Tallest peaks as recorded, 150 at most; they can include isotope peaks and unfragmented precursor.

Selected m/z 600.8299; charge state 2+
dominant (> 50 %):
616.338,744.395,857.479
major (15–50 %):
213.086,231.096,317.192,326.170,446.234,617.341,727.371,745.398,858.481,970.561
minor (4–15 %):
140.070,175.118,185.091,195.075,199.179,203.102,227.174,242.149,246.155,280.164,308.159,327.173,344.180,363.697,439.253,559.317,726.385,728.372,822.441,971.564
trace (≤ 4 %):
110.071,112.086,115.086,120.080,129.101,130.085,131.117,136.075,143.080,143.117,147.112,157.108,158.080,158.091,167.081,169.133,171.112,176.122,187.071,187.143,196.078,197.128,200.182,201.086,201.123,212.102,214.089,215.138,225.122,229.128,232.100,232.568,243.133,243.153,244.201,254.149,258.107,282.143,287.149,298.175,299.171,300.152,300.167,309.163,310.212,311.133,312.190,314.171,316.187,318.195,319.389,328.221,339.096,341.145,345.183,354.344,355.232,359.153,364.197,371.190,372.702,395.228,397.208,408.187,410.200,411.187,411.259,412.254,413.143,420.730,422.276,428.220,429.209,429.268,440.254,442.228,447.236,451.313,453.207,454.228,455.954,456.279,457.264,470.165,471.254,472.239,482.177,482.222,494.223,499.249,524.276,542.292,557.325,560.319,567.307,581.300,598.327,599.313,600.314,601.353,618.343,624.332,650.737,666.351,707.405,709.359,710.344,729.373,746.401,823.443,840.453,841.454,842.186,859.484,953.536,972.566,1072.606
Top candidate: ETILQGIEAAR (0.99)
Modified residues: none; Molecular formula: C51H89N15O18; Matched intensity: 88%; Bonds covered: 9 of 10; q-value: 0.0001; Protein match: Candidate N-acetylglucosamine-6-phosphate deacetylase Carbohydrate esterase family 9 (Fjoh_3974, A5FCT2); Taxon: Flavobacterium johnsoniae; Measured neutral mass: 1199.645 Da
Annotated peaks: 175.12: y1, 246.16: y2, 317.19: y3, 446.23: y4, 559.32: y5, 280.16: y5++, 616.34: y6, 744.40: y7, 372.70: y7++, 857.48: y8, 970.56: y9, 231.10: b2, 344.18: b3, 457.26: b4, 157.11: y1-H2O, 158.09: y1-NH3, 229.13: y2-NH3, 300.17: y3-NH3, 428.22: y4-H2O, 429.21: y4-NH3, 542.29: y5-NH3, 598.33: y6-H2O, 726.39: y7-H2O, 727.37: y7-NH3, 363.70: y7-H2O++, 840.45: y8-NH3, 420.73: y8-NH3++, 953.54: y9-NH3, 213.09: b2-H2O, 326.17: b3-H2O, 439.25: b4-H2O, 567.31: b5-H2O, 624.33: b6-H2O, 203.10: a2, 316.19: a3, 429.27: a4, 115.09: int AA-CO, 143.08: int AA, 143.12: int GI-CO, 171.11: int GI, 187.14: int TI-CO, 197.13: int TI-H2O, 199.18: int IL-CO, 201.09: int EA, 215.14: int TI, 225.12: int IE-H2O, 227.17: int IL, 242.15: int LQ, 243.13: int IE, 282.14: int GIE-H2O, 299.17: int LQG, 300.15: int GIE, 310.21: int TIL-H2O, 314.17: int IEA, 328.22: int TIL, 355.23: int ILQ, 371.19: int GIEA, 412.25: int ILQG, 456.28: int TILQ, 112.09: imm(R-NH3), 176.12: y1 13C, 200.18: int IL-CO 13C, 214.09: b2-H2O 13C, 232.10: b2 13C, 243.15: int LQ 13C, 318.20: y3 13C, 327.17: b3-H2O 13C, 345.18: b3 13C, 364.20: y7-H2O++ 13C, 440.25: b4-H2O 13C, 447.24: y4 13C, 560.32: y5 13C, 617.34: y6 13C, 618.34: y6 13C2, 728.37: y7-NH3 13C, 729.37: y7-NH3 13C2, 745.40: y7 13C, 746.40: y7 13C2, 841.45: y8-NH3 13C, 858.48: y8 13C, 859.48: y8 13C2, 971.56: y9 13C, 972.57: y9 13C2

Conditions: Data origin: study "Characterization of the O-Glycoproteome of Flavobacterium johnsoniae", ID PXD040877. The sample derives from Flavobacterium johnsoniae UW101. Experimental condition: strain: UW101; material: soluble fraction; extract: SDS-PAGE gel bands, trypsin digest. The protease used was trypsin. Acquisition was done on Orbitrap Fusion Lumos.